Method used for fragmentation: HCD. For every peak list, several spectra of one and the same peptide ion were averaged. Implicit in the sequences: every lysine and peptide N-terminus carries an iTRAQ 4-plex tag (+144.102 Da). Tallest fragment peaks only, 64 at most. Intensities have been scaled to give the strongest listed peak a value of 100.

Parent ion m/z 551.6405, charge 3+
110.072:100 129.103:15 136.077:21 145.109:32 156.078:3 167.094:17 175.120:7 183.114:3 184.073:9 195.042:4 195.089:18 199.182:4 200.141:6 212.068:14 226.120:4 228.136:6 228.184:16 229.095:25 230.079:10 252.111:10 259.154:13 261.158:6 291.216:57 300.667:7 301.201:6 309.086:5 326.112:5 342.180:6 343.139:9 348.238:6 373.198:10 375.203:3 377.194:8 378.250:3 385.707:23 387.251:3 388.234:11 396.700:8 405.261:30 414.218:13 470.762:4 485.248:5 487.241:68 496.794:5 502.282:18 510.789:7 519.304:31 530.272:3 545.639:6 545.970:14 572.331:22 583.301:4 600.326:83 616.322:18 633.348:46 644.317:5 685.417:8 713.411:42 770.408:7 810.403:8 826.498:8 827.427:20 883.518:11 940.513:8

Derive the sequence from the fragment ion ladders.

The precursor ion (m/z 551.6405, charge 3+) has a neutral mass of 1651.900 Da.

y-ion ladder, read starting at the C-terminus, from H2O plus a proton (19.018):
y1 291.216: +272.198 = K(+144.10)
y2 405.261: +114.045 = N
y3 519.304: +114.043 = N
y4 633.348: +114.044 = N
y5 770.408: +137.060 = H
y6 827.427: +57.019 = G
y7 940.513: +113.086 = L/I
MH+ exceeds the last y ion by 712.39, corresponding to a gap, left open

Series: b; read from: N-terminus; start: a proton (1.007):
b1 259.154: +258.147 = N with the terminal +144.10
b2 373.198: +114.044 = N
b3 487.241: +114.043 = N
b4 600.326: +113.085 = L/I
b5 713.411: +113.085 = L/I
b6 826.498: +113.087 = L/I
b7 883.518: +57.020 = G

Assigned peptide NNNLLIGHNNNK, theoretical mass 1651.900 Da. The steps do not tell L from I, so the letters chosen there are not shown by the ladders.

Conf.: very high
Matched peaks:
291.216 y1
405.261 y2
519.304 y3
633.348 y4
770.408 y5
385.707 y5^2
827.427 y6
414.218 y6^2
940.513 y7
470.762 y7^2
259.154 b1
373.198 b2
487.241 b3
600.326 b4
713.411 b5
826.498 b6
883.518 b7
510.789 b8^2
387.251 y2-H2O
388.234 y2-NH3
502.282 y3-NH3
616.322 y4-NH3
377.194 y5-NH3^2
810.403 y6-NH3
583.301 b4-NH3
572.331 a4
685.417 a5
545.639 parent-H2O^3
545.970 parent-NH3^3
167.094 internal-GH-CO
195.089 internal-GH
200.141 internal-NL-CO
228.136 internal-NL
229.095 internal-NN
252.111 internal-HN
342.180 internal-NNL
343.139 internal-NNN
110.072 imm H
145.109 cleaved tag